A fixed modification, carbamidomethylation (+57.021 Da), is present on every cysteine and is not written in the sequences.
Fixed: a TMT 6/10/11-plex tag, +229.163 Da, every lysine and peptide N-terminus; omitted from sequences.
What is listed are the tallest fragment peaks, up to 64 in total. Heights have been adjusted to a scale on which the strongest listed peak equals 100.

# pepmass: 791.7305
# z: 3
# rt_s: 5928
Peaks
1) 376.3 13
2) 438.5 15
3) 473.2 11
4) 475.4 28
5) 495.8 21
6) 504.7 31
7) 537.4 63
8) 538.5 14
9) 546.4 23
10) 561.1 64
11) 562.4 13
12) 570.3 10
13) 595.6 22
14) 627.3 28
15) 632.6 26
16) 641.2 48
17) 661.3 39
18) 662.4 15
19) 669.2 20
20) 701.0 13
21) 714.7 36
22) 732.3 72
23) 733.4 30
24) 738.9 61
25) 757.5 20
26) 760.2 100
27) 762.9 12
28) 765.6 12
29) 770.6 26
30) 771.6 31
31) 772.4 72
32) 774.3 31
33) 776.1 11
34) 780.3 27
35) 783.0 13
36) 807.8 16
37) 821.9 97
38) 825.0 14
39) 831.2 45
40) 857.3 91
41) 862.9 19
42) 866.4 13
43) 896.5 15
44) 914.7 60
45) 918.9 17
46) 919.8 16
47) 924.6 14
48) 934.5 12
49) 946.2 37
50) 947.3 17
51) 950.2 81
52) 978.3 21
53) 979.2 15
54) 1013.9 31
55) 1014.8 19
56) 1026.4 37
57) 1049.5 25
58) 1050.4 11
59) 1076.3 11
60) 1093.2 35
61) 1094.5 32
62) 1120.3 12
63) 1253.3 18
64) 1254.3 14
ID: HAVPSATNLCFDVADAGAATR
ID confidence: very high
Backbone bonds with an ion: 12 of 20
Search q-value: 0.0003
Source protein: 4-hydroxyphenylpyruvate dioxygenase-like protein (HPDL, Q96IR7)
Position in protein: 73-93
Organism: Homo sapiens
Observed mass: 2372.170 Da
Order not shown by the fragments: H1-V3, P4-L9, T20-R21
Explained peaks: 475.4 [y5], 546.4 [y6], 661.3 [y7], 732.3 [y8], 831.2 [y9], 946.2 [y10], 627.3 [y12²⁺], 918.9 [y18²⁺], 537.4 [b3], 561.1 [b9²⁺], 641.2 [b10²⁺], 714.7 [b11²⁺], 772.4 [b12²⁺], 857.3 [b14²⁺], 914.7 [b15²⁺], 950.2 [b16²⁺], 978.3 [b17²⁺], 1013.9 [b18²⁺], 1049.5 [b19²⁺], 762.9 [b12-H2O²⁺], 538.5 [b3 iso1], 662.4 [y7 iso1], 733.4 [y8 iso1], 947.3 [y10 iso1]

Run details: Origin (species): Homo sapiens. Recorded for this sample: run type: fraction series; material: hiPSC-derived pancreatic endocrine cells and adult pancreatic islets (mixed in TMT pool); extract: basic pH reversed-phase peptide fraction. The enzyme used for digestion was trypsin. Mass spectrometer Orbitrap Fusion, fragmentation CID. Fragments were measured at unit resolution, so match them within 0.5 m/z.